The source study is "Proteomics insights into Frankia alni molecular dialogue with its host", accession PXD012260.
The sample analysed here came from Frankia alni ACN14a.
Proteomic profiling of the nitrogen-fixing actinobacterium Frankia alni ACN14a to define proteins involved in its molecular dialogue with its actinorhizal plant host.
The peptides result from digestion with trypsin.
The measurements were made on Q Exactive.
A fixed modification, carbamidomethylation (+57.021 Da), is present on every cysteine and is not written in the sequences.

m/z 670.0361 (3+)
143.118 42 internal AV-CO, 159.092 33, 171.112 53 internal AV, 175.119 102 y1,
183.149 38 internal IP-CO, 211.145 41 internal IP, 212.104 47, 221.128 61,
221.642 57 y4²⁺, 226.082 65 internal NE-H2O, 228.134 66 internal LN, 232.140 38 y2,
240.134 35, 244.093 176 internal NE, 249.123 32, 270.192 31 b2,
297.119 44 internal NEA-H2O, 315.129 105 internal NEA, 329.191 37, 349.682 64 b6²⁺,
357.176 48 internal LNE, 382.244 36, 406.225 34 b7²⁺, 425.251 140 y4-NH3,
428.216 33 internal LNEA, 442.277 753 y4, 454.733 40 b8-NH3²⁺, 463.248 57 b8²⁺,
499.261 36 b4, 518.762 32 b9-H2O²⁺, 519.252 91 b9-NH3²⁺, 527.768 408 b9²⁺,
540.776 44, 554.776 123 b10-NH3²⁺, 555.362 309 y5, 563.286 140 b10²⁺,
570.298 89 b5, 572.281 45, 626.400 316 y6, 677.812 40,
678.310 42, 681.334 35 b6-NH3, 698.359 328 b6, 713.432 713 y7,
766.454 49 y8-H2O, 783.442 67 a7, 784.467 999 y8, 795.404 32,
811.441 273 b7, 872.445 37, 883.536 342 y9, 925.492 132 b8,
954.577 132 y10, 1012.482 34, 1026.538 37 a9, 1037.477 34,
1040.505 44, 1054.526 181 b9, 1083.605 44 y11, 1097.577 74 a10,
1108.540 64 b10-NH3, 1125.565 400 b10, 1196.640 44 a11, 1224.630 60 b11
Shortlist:
1. LRDNAQLNEAVASAIPLGR, probability 0.99
Mods: none
Elemental formula: C85H146N28O28
Precursor mass error: +0.2 ppm
Bonds covered: 15 of 18
From protein: Dehydrogenase/oxidoreductase (FRAAL0541, Q0RT85)
Observed mass: 2007.086 Da
Order not shown by the fragments: L1-R2, D3-N4, P16-L17